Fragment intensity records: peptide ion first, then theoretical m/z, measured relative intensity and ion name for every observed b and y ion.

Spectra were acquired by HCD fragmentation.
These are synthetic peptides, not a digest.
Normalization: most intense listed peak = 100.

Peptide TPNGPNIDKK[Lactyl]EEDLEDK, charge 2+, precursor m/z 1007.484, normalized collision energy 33
262.140 100 (y2)
956.960 98 (y16 2+)
851.413 73 (y14 2+)
1320.617 66 (y10)
504.266 60 (y4)
1205.590 54 (y9)
908.434 50 (y15 2+)
1077.495 39 (y8)
619.293 39 (y5)
147.113 36 (y1)
748.336 32 (y6)
199.108 32 (b2)
1644.796 31 (y13)
822.902 28 (y13 2+)
391.182 28 (y3)
809.379 28 (b8)
877.379 23 (y7)
370.172 22 (b4)
934.431 22 (b16 2+)
1815.861 20 (y15)
1701.818 19 (y14)
755.855 19 (b13 2+)
1433.701 19 (y11)
1510.702 19 (b13)
694.352 18 (b7)
1266.632 16 (b11)
876.918 14 (b15 2+)
1547.744 13 (y12)
1623.786 12 (b14)
1752.829 10 (b15)
812.397 9 (b14 2+)
1395.675 9 (b12)

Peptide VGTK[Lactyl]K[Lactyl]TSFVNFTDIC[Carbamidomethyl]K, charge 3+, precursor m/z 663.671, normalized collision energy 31
147.113 100 (y1)
157.097 27 (b2)
458.261 19 (b4)
658.377 12 (b5)
993.525 12 (b8)
846.457 11 (b7)
785.393 9 (b13 2+)
423.732 6 (b7 2+)
497.266 5 (b8 2+)
380.216 5 (b6 2+)
677.356 4 (b11 2+)
727.880 4 (b12 2+)
1092.594 3 (b9)
307.143 3 (y2)
329.692 3 (b5 2+)
996.482 3 (y8)
636.302 2 (y5)
615.795 2 (y10 2+)
258.145 1 (b3)
420.228 1 (y3)
1206.636 1 (b10)
546.800 1 (b9 2+)

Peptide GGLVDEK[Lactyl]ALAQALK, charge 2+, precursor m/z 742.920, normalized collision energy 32
228.134 100 (b3)
1158.636 58 (y10)
714.451 43 (y7)
530.330 34 (y5)
914.567 28 (y8)
643.414 26 (y6)
147.113 24 (y1)
459.293 21 (y4)
331.234 19 (y3)
1043.609 18 (y9)
260.197 17 (y2)
327.203 13 (b4)
1257.705 10 (y11)
1026.547 3 (b10)
522.308 3 (y9 2+)
771.388 3 (b7)
613.325 2 (b12 2+)
842.425 2 (b8)
955.509 2 (b9)
457.787 1 (y8 2+)
579.822 1 (y10 2+)
115.050 1 (b2)
1225.642 1 (b12)
1154.605 1 (b11)
577.806 1 (b11 2+)
1338.726 1 (b13)

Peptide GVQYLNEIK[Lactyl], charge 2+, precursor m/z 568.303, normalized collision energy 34
851.451 100 (y6)
688.388 78 (y5)
575.304 69 (y4)
157.097 57 (b2)
285.156 52 (b3)
979.509 35 (y7)
461.261 18 (y3)
288.155 9 (y4 2+)
448.219 7 (b4)
426.229 3 (y6 2+)